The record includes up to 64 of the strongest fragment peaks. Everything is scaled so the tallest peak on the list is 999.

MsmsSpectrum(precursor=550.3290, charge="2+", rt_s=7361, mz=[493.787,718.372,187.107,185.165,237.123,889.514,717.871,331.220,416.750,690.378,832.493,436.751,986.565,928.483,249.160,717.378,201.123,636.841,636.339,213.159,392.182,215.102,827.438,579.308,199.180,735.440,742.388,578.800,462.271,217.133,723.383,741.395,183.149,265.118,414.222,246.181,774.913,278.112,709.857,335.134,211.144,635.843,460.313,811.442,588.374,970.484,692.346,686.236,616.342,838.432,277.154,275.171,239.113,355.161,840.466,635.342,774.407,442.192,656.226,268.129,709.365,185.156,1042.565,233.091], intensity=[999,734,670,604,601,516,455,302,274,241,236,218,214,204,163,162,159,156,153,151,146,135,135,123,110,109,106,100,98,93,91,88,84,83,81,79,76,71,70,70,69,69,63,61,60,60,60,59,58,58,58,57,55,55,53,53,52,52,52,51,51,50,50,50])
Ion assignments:
y2 +VK: 246.181
y4 +TI: 460.313
y5 +Q: 588.374
y6 +F: 735.440
y7 +P: 832.493
y7^2: 416.750
y8 +G: 889.514
y9 +P: 986.565
y9^2: 493.787
b2 +IP: 211.144
b7: 741.395
y8-17^2: 436.751
b7-18: 723.383
a2: 183.149
Suggested sequence: IPGPFQTIVK, 99%
Modified residues: none
Calculated mass: 1098.6437 Da
Cleavages seen: 8 of 9
Protein's organism: Chlorobaculum tepidum

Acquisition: Species sampled: Chlorobaculum tepidum TLS. Experimental condition: material: whole cell lysate; time: 40 hours post incubation. The proteins had been digested by trypsin. Fragmentation was done with HCD.